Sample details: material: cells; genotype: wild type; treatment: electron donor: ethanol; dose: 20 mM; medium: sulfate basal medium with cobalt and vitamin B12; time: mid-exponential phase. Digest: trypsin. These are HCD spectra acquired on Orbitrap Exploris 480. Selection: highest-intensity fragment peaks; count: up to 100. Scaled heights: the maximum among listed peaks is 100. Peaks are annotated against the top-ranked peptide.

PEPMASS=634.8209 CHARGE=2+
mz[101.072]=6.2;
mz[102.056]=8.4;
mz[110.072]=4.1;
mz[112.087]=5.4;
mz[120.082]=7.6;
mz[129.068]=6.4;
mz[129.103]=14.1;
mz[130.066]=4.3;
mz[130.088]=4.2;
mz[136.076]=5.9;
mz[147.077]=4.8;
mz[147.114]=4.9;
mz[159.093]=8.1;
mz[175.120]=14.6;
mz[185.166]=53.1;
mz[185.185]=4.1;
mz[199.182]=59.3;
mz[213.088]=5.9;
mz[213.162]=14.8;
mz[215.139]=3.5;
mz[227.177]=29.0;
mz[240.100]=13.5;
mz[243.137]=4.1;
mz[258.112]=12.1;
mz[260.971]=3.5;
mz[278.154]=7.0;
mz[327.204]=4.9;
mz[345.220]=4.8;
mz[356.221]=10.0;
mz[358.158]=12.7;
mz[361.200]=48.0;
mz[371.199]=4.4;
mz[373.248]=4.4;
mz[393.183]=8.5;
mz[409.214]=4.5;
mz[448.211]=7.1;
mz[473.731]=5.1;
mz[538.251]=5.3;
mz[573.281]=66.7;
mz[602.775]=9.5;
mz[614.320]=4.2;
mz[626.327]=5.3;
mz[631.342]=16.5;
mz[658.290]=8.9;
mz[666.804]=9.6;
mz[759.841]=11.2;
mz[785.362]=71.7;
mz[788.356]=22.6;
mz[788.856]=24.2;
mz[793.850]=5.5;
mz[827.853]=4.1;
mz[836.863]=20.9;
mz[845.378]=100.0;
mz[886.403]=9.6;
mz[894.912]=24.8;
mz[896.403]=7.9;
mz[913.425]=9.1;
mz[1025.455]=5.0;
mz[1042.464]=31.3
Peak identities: 175.120 = y_1 +R, 361.200 = y_2 +W, 573.281 = y_4 +PD, 785.362 = y_6 +PD, 393.183 = y_6²⁺, 913.425 = y_7 +Q, 1042.464 = y_8 +E, 227.177 = b_2 +LI, 356.221 = b_3 +E, 896.403 = y_7-NH3, 448.211 = y_7-H2O²⁺, 199.182 = a_2, 213.088 = internal PD, 215.139 = internal IE-CO, 240.100 = internal EQ-H2O, 243.137 = internal IE, 258.112 = internal EQ, 101.072 = imm Q, 102.056 = imm E, 112.087 = imm R-NH3, 159.093 = imm W
Candidate sequences:
- LIEQPDPDWR, 99%
Mods: none
Chemical formula: C57H85N15O18
Precursor error: +5.9 ppm
Intensity explained: 48%
Bond coverage: 6 of 9
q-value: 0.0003
Protein match: Alpha-amylase/alpha-mannosidase (C3Y92_19115, A0A4P6HQ37)
Residues: 696-705